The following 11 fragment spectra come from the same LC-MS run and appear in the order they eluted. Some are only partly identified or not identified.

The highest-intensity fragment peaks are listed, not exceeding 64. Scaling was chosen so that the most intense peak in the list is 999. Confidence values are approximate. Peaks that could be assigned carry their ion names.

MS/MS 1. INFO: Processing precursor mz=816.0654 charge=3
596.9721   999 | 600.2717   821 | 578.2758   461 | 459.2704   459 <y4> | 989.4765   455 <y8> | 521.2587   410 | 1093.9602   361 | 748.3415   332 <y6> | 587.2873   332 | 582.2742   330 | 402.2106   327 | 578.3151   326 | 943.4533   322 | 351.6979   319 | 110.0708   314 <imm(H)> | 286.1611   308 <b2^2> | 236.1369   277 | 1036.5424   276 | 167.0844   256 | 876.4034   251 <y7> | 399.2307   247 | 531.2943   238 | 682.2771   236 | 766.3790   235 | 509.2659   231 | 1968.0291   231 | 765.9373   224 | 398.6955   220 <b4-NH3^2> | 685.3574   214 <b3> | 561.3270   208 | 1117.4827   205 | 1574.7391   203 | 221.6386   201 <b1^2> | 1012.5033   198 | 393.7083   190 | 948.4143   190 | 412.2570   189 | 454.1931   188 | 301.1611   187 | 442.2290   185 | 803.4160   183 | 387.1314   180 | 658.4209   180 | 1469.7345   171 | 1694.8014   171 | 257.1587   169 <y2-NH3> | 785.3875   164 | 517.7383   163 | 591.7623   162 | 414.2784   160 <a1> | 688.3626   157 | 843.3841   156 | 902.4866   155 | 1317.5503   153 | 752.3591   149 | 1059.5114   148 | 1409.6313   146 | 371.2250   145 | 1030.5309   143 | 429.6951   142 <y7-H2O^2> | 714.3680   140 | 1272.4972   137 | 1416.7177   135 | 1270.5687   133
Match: [TMTpro]-HENQMRDLQ[Deamidated]LQC[Carbamidomethyl]EANVR (0.20); or [TMTpro]-HENQ[Deamidated]MRDLQLQC[Carbamidomethyl]EANVR (0.15); or something unlisted (0.65)

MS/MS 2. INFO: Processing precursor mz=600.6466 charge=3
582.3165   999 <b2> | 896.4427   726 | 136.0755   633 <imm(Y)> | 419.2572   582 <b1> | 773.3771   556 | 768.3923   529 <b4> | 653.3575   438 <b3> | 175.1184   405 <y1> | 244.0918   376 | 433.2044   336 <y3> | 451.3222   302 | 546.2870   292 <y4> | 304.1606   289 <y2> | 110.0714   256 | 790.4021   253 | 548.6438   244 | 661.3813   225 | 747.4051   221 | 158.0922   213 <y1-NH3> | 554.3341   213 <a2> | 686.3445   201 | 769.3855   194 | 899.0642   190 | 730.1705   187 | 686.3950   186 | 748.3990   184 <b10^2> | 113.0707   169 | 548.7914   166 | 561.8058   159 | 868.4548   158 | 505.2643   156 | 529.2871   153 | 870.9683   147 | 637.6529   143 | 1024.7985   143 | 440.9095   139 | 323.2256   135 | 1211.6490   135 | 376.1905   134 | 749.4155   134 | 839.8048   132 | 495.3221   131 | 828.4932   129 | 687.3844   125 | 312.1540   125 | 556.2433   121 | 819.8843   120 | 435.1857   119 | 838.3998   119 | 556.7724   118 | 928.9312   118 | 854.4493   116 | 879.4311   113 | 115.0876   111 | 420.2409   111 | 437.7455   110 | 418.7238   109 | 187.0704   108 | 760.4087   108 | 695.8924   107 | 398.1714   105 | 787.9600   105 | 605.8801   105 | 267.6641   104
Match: [TMTpro]-NYADQ[Deamidated]ISRLEER picked at isotope +1 (0.65); or [TMTpro]-NYADQISRLEER picked at isotope +2 (0.25)
Deamidation and a 13C precursor both add about 1 Da.

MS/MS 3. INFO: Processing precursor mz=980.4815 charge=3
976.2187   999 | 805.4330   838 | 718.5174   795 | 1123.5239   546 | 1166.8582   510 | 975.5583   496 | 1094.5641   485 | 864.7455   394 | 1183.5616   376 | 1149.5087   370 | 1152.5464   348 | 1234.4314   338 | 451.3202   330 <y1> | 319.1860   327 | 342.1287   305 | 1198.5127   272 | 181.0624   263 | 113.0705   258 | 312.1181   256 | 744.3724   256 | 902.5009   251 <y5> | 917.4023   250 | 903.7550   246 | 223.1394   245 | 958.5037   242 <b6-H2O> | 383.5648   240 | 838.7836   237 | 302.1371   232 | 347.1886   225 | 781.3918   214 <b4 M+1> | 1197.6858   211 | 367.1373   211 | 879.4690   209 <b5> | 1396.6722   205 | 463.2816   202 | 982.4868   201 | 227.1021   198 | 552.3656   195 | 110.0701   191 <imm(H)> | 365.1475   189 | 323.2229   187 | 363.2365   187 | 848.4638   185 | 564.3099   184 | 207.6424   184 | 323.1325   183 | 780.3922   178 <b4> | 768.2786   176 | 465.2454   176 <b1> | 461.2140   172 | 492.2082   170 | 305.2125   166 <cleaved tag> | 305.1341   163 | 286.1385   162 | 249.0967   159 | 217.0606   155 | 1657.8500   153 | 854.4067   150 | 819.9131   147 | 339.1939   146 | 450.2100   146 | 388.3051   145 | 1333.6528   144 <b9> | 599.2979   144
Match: [TMTpro]-C[Carbamidomethyl]TVDVPEDLREAC[Carbamidomethyl]AN[Deamidated]ENAHK[TMTpro] picked at isotope +2 (0.35); or something unlisted (0.65)

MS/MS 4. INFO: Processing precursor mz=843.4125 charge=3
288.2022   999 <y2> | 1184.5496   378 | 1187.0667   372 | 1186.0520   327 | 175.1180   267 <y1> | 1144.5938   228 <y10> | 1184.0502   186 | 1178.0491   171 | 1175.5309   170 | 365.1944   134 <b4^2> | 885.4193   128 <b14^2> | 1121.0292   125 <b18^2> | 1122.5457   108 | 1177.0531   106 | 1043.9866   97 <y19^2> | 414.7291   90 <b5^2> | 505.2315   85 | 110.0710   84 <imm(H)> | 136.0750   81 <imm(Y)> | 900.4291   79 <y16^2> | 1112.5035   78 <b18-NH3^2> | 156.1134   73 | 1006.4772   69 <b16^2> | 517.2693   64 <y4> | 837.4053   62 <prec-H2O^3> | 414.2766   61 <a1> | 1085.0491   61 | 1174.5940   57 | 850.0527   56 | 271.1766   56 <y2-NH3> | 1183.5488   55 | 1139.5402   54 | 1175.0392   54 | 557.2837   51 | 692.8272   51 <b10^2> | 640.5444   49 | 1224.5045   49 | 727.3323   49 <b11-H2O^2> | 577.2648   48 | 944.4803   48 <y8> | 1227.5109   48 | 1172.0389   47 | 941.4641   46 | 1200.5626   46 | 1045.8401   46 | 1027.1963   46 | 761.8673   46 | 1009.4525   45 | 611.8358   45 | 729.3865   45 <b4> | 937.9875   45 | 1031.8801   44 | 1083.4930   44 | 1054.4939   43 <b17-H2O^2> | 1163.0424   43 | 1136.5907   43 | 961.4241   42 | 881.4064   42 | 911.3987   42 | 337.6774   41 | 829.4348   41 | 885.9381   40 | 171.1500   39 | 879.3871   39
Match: [TMTpro]-HSAEVAGYQDSIGQLENDLR + a sodium ion in place of a proton (+21.982 Da) (site open) (0.40); or something unlisted (0.60)

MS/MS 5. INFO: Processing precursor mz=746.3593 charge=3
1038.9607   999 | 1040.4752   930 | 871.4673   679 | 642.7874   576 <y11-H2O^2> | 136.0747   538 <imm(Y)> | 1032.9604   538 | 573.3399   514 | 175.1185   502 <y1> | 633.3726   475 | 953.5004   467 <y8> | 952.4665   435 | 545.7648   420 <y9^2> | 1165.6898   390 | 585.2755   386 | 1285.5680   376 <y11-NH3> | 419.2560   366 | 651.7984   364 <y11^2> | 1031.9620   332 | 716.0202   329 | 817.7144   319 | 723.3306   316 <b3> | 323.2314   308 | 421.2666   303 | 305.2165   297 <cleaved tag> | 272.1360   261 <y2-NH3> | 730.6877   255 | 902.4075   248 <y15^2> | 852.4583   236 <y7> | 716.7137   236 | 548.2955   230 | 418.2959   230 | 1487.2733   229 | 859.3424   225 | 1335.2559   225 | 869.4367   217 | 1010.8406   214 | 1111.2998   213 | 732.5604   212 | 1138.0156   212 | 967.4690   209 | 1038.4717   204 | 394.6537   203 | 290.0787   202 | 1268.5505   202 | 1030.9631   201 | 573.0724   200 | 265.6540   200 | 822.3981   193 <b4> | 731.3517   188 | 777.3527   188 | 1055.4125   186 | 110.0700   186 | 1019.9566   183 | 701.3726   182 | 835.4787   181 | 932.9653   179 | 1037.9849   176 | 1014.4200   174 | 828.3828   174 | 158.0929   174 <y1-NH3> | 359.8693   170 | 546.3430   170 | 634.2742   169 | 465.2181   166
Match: [TMTpro]-EC[Carbamidomethyl]EVLPDDTVSTLYNR and a sodium ion in place of a proton (+21.982 Da), position not fixed by the fragments (0.90)
Protein: Cytosolic 10-formyltetrahydrofolate dehydrogenase (ALDH1L1, O75891)

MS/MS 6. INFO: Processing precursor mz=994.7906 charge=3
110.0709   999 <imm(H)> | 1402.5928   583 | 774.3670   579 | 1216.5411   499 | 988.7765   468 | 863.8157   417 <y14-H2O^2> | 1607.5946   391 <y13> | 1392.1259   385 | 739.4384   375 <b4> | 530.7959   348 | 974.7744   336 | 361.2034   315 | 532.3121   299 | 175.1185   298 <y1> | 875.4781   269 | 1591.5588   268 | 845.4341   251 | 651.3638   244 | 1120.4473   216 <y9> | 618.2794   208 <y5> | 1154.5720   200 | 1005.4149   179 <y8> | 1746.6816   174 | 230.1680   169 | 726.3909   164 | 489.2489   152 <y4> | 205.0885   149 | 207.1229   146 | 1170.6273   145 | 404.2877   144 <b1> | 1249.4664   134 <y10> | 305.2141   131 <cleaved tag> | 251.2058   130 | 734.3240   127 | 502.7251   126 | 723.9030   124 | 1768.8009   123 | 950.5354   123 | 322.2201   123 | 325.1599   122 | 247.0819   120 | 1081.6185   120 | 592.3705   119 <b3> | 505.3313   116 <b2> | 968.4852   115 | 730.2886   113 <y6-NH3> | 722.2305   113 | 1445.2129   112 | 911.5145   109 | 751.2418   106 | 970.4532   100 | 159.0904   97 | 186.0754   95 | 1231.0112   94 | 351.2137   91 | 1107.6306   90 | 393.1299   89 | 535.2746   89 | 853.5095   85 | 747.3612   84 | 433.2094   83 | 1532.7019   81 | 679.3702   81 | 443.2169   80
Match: [TMTpro]-VTSFRDLIHDQDEDEEEEEGQR picked at isotope +2 (0.90); or [TMTpro]-VTSFRDLIHDQ[Deamidated]DEDEEEEEGQR picked at isotope +1 (0.05)
Deamidation and a 13C precursor both add about 1 Da.
Mods: a TMTpro tag on the N-terminus; Calculated monoisotopic mass: 2979.3655 Da; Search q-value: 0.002; Protein: NSFL1 cofactor p47 (NSFL1C, Q9UNZ2)

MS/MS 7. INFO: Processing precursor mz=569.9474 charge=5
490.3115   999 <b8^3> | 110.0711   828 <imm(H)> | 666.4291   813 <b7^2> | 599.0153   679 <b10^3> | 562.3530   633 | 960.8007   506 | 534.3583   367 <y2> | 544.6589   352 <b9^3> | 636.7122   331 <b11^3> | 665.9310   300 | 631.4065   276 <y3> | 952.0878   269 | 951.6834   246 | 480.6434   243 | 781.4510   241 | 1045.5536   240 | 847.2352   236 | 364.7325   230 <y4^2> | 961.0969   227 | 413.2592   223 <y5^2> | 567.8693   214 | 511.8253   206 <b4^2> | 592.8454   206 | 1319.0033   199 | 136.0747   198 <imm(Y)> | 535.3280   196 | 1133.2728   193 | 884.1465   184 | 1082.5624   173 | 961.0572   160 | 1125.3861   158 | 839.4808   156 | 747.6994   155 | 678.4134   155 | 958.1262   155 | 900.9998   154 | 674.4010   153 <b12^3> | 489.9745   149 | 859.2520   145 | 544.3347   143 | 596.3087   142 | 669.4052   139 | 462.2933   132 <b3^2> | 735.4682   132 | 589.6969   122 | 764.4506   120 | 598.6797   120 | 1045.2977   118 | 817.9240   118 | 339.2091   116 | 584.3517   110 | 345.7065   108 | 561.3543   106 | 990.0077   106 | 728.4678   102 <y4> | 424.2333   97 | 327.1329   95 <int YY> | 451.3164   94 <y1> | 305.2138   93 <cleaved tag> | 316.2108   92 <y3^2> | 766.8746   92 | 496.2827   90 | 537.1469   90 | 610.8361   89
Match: [TMTpro]-K[TMTpro]ADVIPVHYYLIPPPT[Dehydrated]K[TMTpro] (0.90)
Mods: a TMTpro tag on the N-terminus, a TMTpro tag on K1, dehydration on T16 and a TMTpro tag on K17; Calculated monoisotopic mass: 2844.7087 Da; Error: -2.9 ppm; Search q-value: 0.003; Protein: Tripeptidyl-peptidase 2 (TPP2, P29144)

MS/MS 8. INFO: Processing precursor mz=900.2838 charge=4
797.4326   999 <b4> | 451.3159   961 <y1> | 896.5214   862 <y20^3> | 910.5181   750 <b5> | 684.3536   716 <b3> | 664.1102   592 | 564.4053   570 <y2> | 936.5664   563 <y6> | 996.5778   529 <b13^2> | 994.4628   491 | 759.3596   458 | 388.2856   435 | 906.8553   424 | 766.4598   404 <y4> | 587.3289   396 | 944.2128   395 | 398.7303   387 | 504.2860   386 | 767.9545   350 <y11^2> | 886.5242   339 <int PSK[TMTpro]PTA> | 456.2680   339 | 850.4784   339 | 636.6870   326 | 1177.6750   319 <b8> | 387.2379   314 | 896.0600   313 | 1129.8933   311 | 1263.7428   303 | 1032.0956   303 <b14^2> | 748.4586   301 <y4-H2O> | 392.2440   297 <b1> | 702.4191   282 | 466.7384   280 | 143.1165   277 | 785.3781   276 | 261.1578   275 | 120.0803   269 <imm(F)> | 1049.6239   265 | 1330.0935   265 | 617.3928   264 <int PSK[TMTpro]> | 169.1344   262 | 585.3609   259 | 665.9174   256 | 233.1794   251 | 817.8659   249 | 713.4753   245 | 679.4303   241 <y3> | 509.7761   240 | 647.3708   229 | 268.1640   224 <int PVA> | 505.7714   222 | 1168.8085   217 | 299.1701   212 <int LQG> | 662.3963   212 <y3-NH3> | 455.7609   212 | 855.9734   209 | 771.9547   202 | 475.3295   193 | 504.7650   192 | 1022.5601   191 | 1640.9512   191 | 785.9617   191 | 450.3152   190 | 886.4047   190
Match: [TMTpro]-SEYLLPVAPSK[TMTpro]PTAPIFLQGLSDLK[TMTpro] picked at isotope +1 (0.99)
Mods: a TMTpro tag on the N-terminus, a TMTpro tag on K11 and a TMTpro tag on K25; Calculated monoisotopic mass: 3596.1051 Da; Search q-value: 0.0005; Protein: Myosin light chain kinase, smooth muscle (MYLK, Q15746)

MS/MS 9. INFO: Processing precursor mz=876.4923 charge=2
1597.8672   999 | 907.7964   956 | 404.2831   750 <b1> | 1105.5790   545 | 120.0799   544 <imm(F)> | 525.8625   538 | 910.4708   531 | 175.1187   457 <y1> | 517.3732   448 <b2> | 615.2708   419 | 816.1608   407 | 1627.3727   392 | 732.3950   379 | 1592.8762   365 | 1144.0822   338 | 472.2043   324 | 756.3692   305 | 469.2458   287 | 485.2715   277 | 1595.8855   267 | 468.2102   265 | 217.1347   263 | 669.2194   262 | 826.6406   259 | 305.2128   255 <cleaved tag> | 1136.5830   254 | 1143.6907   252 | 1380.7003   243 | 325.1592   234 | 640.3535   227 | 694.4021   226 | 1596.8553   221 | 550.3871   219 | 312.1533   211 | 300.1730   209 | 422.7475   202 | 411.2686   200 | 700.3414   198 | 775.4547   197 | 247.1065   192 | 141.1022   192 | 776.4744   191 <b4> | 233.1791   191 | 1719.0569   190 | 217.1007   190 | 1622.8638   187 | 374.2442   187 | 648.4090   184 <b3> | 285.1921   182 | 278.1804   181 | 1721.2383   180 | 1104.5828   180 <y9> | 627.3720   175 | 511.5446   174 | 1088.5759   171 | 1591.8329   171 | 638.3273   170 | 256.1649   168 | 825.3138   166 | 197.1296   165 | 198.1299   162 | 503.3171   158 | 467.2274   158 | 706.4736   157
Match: [TMTpro]-VLMQLFNEINAR (0.60); or something unlisted (0.40)

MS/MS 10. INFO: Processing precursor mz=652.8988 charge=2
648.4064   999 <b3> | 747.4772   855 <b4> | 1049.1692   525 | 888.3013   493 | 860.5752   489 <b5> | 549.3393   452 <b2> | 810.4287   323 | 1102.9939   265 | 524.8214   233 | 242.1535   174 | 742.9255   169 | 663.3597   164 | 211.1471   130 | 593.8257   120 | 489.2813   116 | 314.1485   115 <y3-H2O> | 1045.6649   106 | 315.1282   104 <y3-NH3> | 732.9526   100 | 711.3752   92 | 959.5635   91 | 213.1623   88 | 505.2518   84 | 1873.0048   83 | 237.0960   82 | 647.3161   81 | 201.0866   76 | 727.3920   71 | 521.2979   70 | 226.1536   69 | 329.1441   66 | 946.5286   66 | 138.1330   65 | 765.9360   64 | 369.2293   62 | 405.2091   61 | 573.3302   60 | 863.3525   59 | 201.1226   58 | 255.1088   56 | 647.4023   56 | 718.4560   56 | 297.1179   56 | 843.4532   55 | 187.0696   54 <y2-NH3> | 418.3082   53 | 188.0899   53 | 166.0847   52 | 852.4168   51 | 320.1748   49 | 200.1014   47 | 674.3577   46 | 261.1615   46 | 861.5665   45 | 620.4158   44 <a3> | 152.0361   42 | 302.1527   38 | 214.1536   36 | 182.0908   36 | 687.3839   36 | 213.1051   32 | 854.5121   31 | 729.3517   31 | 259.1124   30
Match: [TMTpro]-MLVVLLQAN (0.85); or something unlisted (0.15)
Mods: a TMTpro tag on the N-terminus; Calculated monoisotopic mass: 1303.7858 Da; Error: -2.1 ppm; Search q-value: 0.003; Protein: Annexin A5 (ANXA5, P08758); Peptide ends: one end was not made by the enzyme

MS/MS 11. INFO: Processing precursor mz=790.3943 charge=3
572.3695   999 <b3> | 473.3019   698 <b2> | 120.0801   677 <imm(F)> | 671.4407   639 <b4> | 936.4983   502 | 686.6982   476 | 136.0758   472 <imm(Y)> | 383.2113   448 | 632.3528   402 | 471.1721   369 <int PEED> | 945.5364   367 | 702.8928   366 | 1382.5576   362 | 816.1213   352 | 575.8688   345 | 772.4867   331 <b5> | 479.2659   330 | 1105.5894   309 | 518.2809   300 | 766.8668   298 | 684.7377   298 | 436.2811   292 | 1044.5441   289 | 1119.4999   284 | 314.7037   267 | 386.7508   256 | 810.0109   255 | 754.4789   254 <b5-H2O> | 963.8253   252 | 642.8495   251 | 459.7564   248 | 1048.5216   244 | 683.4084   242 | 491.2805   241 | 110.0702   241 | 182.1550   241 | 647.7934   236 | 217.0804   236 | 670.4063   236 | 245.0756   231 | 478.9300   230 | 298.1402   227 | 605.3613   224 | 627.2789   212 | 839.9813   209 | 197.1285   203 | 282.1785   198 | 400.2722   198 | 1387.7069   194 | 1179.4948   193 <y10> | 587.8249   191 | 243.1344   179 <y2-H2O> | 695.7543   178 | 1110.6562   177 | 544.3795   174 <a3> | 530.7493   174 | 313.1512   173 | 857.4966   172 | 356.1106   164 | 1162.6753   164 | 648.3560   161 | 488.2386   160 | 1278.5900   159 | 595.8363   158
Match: [TMTpro]-PAVVTVGDFPEEDYGLDEI (0.90)
Mods: a TMTpro tag on the N-terminus; Calculated monoisotopic mass: 2368.1647 Da; Error: -1.5 ppm; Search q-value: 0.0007; Protein: Tubulin-folding cofactor B (TBCB, Q99426)

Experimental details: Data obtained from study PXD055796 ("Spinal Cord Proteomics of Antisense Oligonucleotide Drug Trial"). Material from Homo sapiens was analysed. Experimental condition: run type: fraction series; material: spinal cord tissue; extract: high-pH reversed-phase peptide fraction; fraction: 43. The protein sample was treated with trypsin for digestion. MS instrument: Orbitrap Astral | fragmentation: HCD.